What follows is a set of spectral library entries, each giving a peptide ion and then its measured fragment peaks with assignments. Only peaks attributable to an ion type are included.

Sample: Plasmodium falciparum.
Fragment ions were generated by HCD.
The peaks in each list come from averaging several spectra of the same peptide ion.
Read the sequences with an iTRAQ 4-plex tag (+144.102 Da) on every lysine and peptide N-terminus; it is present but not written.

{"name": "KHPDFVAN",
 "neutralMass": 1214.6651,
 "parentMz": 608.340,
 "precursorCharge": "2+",
 "msms": [[133.061, 8, "y1"], [145.109, 1, "whole tag"], [187.072, 4, "y2-NH3"], [204.099, 6, "y2"], [213.088, 5, "internal-PD"], [219.150, 2, "internal-FV-CO"], [235.120, 1, "internal-HP"], [247.146, 2, "internal-FV"], [360.158, 8, "internal-PDF"], [383.729, 100, "b4^2"], [417.309, 3, "b1"], [457.263, 54, "b5^2"], [459.226, 2, "internal-PDFV"], [506.798, 20, "b6^2"], [526.374, 4, "a2"], [542.317, 6, "b7^2"], [554.369, 11, "b2"], [599.831, 5, "precursor-NH3^2"], [766.450, 6, "b4"], [885.524, 2, "a5"], [913.520, 4, "b5"], [984.593, 1, "a6"], [1012.589, 2, "b6"]]}
How sure: 0.99

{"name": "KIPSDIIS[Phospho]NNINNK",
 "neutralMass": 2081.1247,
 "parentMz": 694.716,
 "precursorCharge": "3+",
 "msms": [[145.108, 14, "whole tag"], [229.094, 5, "internal-NN"], [291.216, 26, "y1"], [300.117, 4, "internal-PSD"], [388.230, 4, "y2-NH3"], [405.259, 15, "y2"], [406.250, 4, "b5-H2O^2"], [415.256, 100, "b5^2"], [417.308, 7, "b1"], [471.798, 15, "b6^2"], [502.275, 9, "y3-NH3"], [502.401, 5, "a2"], [519.302, 36, "y3"], [530.391, 15, "b2"], [562.853, 5, "b8-H3PO4^2"], [619.872, 6, "b9-H3PO4^2"], [632.390, 11, "y4"], [662.061, 15, "precursor-H3PO4^3"], [676.894, 12, "b10-H3PO4^2"], [746.433, 5, "y5"], [829.504, 26, "b5"], [929.496, 5, "y7-H3PO4"], [942.590, 11, "b6"], [1042.582, 5, "y8-H3PO4"]]}
How sure: 0.99